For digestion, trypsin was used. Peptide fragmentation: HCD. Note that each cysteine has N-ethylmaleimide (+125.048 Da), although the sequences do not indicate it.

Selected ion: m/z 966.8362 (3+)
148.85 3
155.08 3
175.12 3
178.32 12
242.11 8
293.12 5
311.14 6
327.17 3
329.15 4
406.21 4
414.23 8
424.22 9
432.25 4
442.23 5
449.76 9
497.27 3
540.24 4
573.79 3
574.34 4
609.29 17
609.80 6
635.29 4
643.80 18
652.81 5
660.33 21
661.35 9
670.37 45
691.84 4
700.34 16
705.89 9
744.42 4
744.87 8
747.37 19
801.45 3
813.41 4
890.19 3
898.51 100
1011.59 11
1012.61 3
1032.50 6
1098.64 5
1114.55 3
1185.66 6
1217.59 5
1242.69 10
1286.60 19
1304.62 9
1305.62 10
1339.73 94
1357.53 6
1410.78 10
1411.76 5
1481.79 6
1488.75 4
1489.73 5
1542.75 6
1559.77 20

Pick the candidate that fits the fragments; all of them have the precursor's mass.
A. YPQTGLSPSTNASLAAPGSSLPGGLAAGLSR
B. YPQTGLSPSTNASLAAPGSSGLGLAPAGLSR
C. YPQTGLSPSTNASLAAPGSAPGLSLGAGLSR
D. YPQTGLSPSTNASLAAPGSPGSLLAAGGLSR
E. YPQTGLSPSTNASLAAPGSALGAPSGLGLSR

Chosen: A (YPQTGLSPSTNASLAAPGSSLPGGLAAGLSR).

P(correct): 95%
Matched peaks: 898.51 [y10], 1339.73 [y15], 670.37 [y15++], 660.33 [b6], 1559.77 [b16], 1286.60 [b13-H2O], 747.37 [b7], 1011.59 [y11], 1242.69 [y14], 1305.62 [b13 13C], 1410.78 [y16], 705.89 [y16++], 449.76 [y10++], 1304.62 [b13], 242.11 [PGS internal], 1185.66 [y13], 1481.79 [y17], 1542.75 [b16-NH3], 1032.50 [b10], 442.23 [PGSSL internal], 1098.64 [y12], 1217.59 [b12], 432.25 [y4], 1488.75 [b15], 574.34 [y6], 329.15 [PGSS internal], 497.27 [PQTGL internal], 801.45 [y9], 175.12 [y1], 327.17 [PQT internal]